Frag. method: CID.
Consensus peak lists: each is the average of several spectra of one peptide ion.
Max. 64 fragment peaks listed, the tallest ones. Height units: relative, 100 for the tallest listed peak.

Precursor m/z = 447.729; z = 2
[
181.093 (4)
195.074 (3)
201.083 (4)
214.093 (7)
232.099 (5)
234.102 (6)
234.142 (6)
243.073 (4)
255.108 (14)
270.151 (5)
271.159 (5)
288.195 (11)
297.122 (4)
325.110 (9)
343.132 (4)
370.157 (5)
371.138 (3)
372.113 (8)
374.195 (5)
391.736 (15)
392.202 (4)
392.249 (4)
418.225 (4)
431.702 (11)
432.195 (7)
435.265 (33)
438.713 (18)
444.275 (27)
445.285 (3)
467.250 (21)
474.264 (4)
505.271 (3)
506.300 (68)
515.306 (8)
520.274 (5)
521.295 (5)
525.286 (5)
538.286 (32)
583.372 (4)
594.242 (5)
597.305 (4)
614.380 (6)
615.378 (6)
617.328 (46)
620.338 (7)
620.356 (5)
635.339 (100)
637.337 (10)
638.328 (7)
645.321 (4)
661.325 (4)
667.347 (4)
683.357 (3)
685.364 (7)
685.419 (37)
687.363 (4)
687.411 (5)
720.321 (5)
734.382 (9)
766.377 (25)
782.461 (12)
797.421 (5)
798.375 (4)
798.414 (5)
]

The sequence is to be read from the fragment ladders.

The 2+ precursor at m/z 447.729 corresponds to a neutral mass of 893.443 Da.

y fragments, read from the C-terminus, starting with one water and one proton (19.018):
y2 288.195: +269.177 = perhaps L/I + R (order unknown)
y3 435.265: +147.070 = F
y4 506.300: +71.035 = A
y5 635.339: +129.039 = E
y6 766.377: +131.038 = M
Delta mass, final y ion to intact peptide (MH+): 128.07 = Q

From these steps alone: QMEAF{269.177}.

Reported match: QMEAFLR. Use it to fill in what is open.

LR weighs 269.185, for the gap of 269.177.
Total: 893.443 Da calculated, 893.443 Da from the precursor.

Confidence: 0.99
Assignments: 201.083 int EA | 243.073 b_2-NH3 | 288.195 y_2 | 371.138 b_3-H2O | 372.113 b_3-NH3 | 435.265 y_3 | 438.713 prec-H2O++ | 506.300 y_4 | 617.328 y_5-H2O | 635.339 y_5 | 720.321 b_6 | 766.377 y_6